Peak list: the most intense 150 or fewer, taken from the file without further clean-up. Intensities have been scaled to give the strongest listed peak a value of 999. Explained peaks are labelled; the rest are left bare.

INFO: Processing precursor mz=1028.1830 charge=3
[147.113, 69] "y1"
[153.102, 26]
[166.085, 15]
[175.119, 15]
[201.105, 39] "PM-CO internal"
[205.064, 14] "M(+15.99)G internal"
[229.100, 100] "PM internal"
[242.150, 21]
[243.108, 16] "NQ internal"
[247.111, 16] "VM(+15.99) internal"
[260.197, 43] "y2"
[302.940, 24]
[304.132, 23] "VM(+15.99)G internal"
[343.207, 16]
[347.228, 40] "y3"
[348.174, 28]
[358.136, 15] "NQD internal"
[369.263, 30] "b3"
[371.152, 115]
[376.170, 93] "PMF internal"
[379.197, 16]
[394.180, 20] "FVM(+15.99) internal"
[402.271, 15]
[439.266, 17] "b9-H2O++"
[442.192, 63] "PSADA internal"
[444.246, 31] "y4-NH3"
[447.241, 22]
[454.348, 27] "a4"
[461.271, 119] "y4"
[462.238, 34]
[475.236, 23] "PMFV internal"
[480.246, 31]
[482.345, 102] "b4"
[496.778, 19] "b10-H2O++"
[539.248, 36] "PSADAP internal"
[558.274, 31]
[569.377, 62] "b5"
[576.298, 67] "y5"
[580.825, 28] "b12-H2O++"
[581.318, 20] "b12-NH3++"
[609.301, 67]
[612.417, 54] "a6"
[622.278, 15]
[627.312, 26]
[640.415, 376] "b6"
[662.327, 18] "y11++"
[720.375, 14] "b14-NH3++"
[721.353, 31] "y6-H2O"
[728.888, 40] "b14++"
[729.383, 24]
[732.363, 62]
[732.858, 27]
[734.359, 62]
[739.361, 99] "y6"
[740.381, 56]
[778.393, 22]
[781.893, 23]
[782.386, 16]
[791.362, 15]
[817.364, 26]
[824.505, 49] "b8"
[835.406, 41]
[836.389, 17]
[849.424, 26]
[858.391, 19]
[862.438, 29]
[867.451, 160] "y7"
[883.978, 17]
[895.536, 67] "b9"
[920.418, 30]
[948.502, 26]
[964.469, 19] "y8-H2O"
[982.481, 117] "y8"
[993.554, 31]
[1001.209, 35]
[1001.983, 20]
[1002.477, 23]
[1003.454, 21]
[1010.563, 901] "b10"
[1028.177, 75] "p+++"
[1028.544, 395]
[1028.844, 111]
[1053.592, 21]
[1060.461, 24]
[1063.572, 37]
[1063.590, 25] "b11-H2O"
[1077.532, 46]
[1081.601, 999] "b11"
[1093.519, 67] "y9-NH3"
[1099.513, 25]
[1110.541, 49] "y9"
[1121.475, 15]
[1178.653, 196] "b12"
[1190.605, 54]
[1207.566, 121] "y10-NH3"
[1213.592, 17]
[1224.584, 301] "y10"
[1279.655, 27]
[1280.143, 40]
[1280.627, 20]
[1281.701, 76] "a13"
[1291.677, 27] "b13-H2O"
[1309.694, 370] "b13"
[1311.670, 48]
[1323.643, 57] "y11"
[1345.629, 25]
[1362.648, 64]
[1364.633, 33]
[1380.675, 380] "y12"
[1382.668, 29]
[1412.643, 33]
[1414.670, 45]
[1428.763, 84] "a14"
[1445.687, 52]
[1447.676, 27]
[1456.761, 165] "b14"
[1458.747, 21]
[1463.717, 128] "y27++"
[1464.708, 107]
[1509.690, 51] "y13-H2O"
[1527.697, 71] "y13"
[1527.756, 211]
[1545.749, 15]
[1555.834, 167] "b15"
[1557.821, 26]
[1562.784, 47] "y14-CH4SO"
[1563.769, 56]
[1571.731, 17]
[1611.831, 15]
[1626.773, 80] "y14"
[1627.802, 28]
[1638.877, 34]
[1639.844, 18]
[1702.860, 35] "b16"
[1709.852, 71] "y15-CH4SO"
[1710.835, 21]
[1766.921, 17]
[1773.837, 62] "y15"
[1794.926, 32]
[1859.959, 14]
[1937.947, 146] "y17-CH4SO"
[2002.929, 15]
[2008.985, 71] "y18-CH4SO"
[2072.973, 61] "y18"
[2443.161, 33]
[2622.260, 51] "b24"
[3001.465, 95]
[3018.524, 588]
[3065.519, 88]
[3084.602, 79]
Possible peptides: {"RVIISAPSADAPMFVM(+15.99)GVNQDKYDNSLK": "99%"}
Mass error: +0.3 ppm
Share of listed intensity explained: 65%
Backbone bonds with an ion: 25 of 27
Residues whose order the peaks leave open: V2-I3, P7-S8

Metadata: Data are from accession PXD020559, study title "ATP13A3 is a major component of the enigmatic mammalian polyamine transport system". Sample origin: Cricetulus griseus. Sample conditions: strain: CHO cells; material: cells; extract: membrane fraction. Digestion enzyme: trypsin. MS instrument: Q Exactive HF. Fragments with a clear isotope pattern were recalculated as singly charged ions.